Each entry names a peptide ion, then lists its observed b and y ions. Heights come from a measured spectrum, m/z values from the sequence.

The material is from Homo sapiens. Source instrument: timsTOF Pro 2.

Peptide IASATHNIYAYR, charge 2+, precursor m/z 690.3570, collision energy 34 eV
mz:572.283 int:0.79 <y4>
mz:581.304 int:0.62 <b6>
mz:685.367 int:1.00 <y5>
mz:695.347 int:0.97 <b7>
mz:799.410 int:0.33 <y6>
mz:808.431 int:0.49 <b8>
mz:936.469 int:0.97 <y7>
mz:971.495 int:0.72 <b9>
mz:1042.532 int:0.43 <b10>

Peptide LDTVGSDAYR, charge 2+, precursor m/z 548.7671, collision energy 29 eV
mz:229.118 int:0.11 <b2>
mz:330.166 int:0.15 <b3>
mz:338.182 int:0.10 <y2>
mz:409.219 int:0.12 <y3>
mz:429.234 int:0.04 <b4>
mz:524.246 int:0.08 <y4>
mz:573.288 int:0.07 <b6>
mz:611.278 int:0.21 <y5>
mz:668.300 int:1.00 <y6>
mz:688.315 int:0.14 <b7>
mz:759.352 int:0.07 <b8>
mz:767.368 int:0.70 <y7>
mz:868.416 int:0.56 <y8>
mz:983.443 int:0.30 <y9>

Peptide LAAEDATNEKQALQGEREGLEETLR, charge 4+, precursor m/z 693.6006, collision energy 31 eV
mz:256.166 int:0.22 <b3>
mz:385.208 int:0.35 <b4>
mz:500.235 int:0.71 <b5>
mz:518.293 int:0.18 <y4>
mz:551.796 int:0.53 <y9^2>
mz:571.272 int:0.46 <b6>
mz:586.283 int:0.68 <b11^2>
mz:621.802 int:0.61 <b12^2>
mz:644.828 int:1.00 <y11^2>
mz:708.857 int:0.55 <y12^2>
mz:742.373 int:0.90 <b14^2>
mz:765.400 int:0.39 <y13^2>
mz:800.918 int:0.55 <y14^2>
mz:817.441 int:0.52 <y7>
mz:864.947 int:0.48 <y15^2>
mz:915.405 int:0.66 <b9>
mz:928.995 int:0.53 <y16^2>
mz:946.484 int:0.37 <y8>
mz:1043.500 int:0.19 <b10>
mz:1050.538 int:0.35 <y18^2>
mz:1101.062 int:0.40 <y19^2>
mz:1194.094 int:0.55 <y21^2>
mz:1242.596 int:0.20 <b12>
mz:1288.649 int:0.33 <y11>

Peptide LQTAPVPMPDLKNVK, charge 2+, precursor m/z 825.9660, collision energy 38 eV
mz:242.150 int:0.76 <b2>
mz:343.198 int:0.52 <b3>
mz:414.235 int:0.14 <b4>
mz:488.319 int:0.52 <y4>
mz:511.287 int:0.38 <b5>
mz:601.403 int:0.39 <y5>
mz:610.356 int:0.17 <b6>
mz:707.409 int:1.00 <b7>
mz:813.483 int:0.14 <y7>
mz:838.449 int:0.29 <b8>
mz:944.523 int:0.54 <y8>
mz:1041.576 int:0.36 <y9>
mz:1050.529 int:0.08 <b10>
mz:1140.645 int:0.19 <y10>
mz:1237.697 int:0.84 <y11>
mz:1308.734 int:0.33 <y12>
mz:1409.782 int:0.10 <y13>

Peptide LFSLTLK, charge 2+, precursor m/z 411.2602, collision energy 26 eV
mz:260.197 int:0.12 <y2>
mz:361.245 int:0.10 <y3>
mz:474.329 int:0.31 <y4>
mz:561.361 int:1.00 <y5>
mz:562.324 int:0.45 <b5>
mz:708.429 int:0.34 <y6>

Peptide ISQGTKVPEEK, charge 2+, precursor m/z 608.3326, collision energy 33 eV
mz:276.155 int:0.29 <y2>
mz:405.198 int:0.47 <y3>
mz:487.251 int:0.23 <b5>
mz:502.251 int:1.00 <y4>
mz:601.319 int:0.59 <y5>
mz:615.346 int:0.32 <b6>
mz:714.414 int:0.58 <b7>
mz:729.414 int:0.34 <y6>
mz:811.467 int:0.37 <b8>
mz:830.462 int:0.29 <y7>
mz:887.483 int:0.49 <y8>
mz:940.510 int:0.42 <b9>
mz:1015.542 int:0.17 <y9>
mz:1069.552 int:0.45 <b10>
mz:1102.574 int:0.14 <y10>

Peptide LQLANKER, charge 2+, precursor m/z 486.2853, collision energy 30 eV
mz:242.150 int:0.14 <b2>
mz:304.162 int:0.15 <y2>
mz:355.234 int:0.12 <b3>
mz:432.257 int:0.06 <y3>
mz:546.299 int:0.13 <y4>
mz:617.337 int:0.86 <y5>
mz:730.421 int:1.00 <y6>
mz:797.452 int:0.14 <b7>
mz:858.479 int:0.20 <y7>

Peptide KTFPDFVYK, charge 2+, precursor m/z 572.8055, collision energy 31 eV
mz:310.176 int:0.33 <y2>
mz:377.218 int:0.23 <b3>
mz:474.271 int:0.27 <b4>
mz:556.313 int:0.09 <y4>
mz:589.298 int:0.19 <b5>
mz:671.340 int:0.09 <y5>
mz:736.366 int:0.40 <b6>
mz:768.393 int:1.00 <y6>
mz:835.435 int:0.21 <b7>
mz:915.461 int:0.92 <y7>
mz:998.498 int:0.28 <b8>
mz:1016.509 int:0.78 <y8>